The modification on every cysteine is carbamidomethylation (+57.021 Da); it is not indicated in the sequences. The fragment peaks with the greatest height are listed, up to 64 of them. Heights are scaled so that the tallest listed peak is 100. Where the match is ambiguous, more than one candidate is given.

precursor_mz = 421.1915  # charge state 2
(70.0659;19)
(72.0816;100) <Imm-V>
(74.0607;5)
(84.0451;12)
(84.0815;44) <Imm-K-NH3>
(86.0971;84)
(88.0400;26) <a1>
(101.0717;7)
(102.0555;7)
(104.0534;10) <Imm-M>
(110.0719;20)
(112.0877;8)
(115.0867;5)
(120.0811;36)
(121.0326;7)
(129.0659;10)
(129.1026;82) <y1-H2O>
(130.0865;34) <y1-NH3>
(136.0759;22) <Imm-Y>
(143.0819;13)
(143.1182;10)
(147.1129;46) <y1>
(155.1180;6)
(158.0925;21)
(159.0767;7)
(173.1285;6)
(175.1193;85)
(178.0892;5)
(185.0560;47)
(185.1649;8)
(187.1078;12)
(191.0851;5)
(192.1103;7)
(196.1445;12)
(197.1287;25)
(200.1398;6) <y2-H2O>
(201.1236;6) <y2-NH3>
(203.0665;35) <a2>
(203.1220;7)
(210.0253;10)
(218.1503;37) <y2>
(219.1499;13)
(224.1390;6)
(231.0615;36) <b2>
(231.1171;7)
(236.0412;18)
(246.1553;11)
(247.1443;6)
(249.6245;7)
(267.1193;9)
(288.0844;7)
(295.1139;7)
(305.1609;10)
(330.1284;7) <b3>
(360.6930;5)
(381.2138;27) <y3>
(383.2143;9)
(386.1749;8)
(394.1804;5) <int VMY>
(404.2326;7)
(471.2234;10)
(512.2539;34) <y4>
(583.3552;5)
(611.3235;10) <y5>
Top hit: DDVMYAK
Confidence in the match: 99%
Mods: none; Elemental formula: C36H56N8O13S; Calculated monoisotopic mass: 840.3688 Da; Share of listed intensity explained: 47%; Backbone bonds with an ion: 5 of 6

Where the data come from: Taxon: Ectocarpus siliculosus. Recorded for this sample: strain: Ec32; material: histones from isolated nuclei; extract: acid-extracted histones, SDS-PAGE gel band, protease digest. Enzymatic digestion was performed using trypsin. Fragmentation was carried out by HCD, with Q Exactive HF-X as the instrument.